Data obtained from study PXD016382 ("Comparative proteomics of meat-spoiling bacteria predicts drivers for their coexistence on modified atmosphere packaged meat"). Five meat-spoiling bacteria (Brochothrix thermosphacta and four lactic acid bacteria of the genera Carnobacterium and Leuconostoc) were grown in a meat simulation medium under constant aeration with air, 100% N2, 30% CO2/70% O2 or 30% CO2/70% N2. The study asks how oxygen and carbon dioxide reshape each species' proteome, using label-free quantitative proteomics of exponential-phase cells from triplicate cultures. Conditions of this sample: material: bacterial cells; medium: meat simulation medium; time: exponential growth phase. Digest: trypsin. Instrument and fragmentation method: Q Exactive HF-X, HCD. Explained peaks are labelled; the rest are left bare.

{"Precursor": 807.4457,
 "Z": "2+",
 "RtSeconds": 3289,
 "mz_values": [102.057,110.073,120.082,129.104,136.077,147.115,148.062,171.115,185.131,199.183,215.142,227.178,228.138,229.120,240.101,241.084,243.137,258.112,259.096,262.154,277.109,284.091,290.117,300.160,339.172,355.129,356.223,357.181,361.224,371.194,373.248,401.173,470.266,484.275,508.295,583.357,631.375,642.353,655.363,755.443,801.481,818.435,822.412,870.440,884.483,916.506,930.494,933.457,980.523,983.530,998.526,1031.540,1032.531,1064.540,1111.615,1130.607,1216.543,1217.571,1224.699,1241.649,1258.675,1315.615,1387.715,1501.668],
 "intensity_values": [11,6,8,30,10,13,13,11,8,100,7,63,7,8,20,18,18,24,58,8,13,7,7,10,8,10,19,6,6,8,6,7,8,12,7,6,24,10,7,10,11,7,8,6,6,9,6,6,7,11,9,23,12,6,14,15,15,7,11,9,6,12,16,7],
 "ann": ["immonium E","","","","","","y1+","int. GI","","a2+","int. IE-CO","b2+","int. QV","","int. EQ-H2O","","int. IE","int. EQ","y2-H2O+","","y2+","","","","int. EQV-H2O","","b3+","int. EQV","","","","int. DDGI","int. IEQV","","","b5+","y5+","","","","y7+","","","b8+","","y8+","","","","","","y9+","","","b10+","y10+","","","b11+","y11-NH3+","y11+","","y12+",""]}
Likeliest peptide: IIEQVDDGIKLIEE - 99%
Modified residues: none
Calculated mass: 1612.8560 Da
Precursor error: +12.9 ppm
Share of listed intensity explained: 62%
Backbone bonds with an ion: 12 of 13
Neutral mass: 1612.877 Da